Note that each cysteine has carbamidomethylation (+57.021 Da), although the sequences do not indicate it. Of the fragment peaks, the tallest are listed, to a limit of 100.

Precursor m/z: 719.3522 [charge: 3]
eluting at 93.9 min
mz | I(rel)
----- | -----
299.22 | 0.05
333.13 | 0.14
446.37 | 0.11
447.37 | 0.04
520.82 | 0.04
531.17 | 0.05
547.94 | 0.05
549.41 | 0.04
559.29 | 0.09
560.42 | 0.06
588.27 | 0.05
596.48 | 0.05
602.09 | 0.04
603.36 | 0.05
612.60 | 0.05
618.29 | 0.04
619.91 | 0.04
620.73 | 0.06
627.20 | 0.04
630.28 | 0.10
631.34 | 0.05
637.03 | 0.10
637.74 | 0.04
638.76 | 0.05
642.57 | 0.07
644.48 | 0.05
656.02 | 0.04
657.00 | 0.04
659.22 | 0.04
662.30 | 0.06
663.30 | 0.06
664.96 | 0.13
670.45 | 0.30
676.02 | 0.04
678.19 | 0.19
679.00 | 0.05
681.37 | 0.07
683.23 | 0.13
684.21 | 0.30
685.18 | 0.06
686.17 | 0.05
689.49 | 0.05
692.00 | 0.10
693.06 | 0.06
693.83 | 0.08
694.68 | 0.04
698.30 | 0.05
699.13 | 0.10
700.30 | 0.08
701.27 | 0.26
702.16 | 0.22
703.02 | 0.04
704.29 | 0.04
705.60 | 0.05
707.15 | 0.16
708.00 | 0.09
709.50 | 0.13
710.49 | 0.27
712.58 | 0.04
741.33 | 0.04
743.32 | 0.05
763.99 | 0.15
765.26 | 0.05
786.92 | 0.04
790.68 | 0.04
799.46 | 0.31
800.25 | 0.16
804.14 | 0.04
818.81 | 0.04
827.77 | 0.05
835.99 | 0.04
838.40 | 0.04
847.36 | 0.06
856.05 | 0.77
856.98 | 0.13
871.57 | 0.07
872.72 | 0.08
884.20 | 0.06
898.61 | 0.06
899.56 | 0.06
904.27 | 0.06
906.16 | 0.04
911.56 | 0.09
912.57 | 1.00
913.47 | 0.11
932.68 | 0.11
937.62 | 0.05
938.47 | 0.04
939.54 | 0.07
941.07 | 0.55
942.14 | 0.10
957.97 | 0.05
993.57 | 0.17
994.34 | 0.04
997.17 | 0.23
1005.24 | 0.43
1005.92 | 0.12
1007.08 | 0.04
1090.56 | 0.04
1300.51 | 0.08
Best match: AVAGDTSGDYESM[Oxidation]LLALLGKE (fairly confident)
Theoretical neutral mass: 2155.0355 Da
Mass error: -0.3 ppm
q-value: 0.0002
Order not fixed by the main ion series: A1-V2, A3-G4, D5-D9, Y10-E11, S12-M13
Peaks accounted for:
m/z 333.13: y3
m/z 446.37: y4
m/z 559.29: y5
m/z 630.28: y6
m/z 1090.56: y10
m/z 692.00: y12²⁺
m/z 993.57: y19²⁺
m/z 299.22: b4
m/z 1300.51: b13
m/z 763.99: b15²⁺
m/z 799.46: b16²⁺
m/z 856.05: b17²⁺
m/z 912.57: b18²⁺
m/z 941.07: b19²⁺
m/z 1005.24: b20²⁺
m/z 447.37: y4 13C
m/z 631.34: y6 13C

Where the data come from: Digest: trypsin. The technique used to fragment the peptides was CID. Fragments were measured at unit resolution, so match them within 0.5 m/z.